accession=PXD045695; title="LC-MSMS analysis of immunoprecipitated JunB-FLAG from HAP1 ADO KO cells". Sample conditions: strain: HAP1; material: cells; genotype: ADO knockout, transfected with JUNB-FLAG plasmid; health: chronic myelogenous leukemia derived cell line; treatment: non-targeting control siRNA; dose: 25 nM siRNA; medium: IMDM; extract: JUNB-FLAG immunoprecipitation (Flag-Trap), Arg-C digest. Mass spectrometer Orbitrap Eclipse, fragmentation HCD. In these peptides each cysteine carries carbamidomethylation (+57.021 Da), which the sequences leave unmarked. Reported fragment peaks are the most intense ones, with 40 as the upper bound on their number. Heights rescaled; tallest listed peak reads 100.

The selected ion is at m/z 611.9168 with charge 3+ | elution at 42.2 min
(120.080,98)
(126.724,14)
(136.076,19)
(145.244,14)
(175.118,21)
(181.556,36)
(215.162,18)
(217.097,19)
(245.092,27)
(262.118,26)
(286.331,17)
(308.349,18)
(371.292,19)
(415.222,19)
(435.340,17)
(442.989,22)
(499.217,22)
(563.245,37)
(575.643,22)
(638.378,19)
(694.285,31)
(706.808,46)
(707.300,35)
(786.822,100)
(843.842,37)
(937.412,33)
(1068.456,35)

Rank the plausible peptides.
FNCGTWMDKMGESDR (confidence 99%)

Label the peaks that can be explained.
y13^2 786.822, imm. F 120.080, y12^2 706.808, y5 563.245, y14^2 843.842, y9 1068.456, y8 937.412, y6 694.285, b2-NH3 245.092, b2 262.118, y1 175.118

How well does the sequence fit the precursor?
That is an error of +0.3 ppm, since the calculated m/z is 611.9166.

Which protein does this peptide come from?
Glycogen debranching enzyme (AGL, P35573), residues 1254 to 1268.

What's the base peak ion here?
The peak at m/z 786.822 is assigned to y13^2, which represents the last 13 residues (CGTWMDKMGESDR), charge 2+.

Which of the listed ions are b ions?
b2.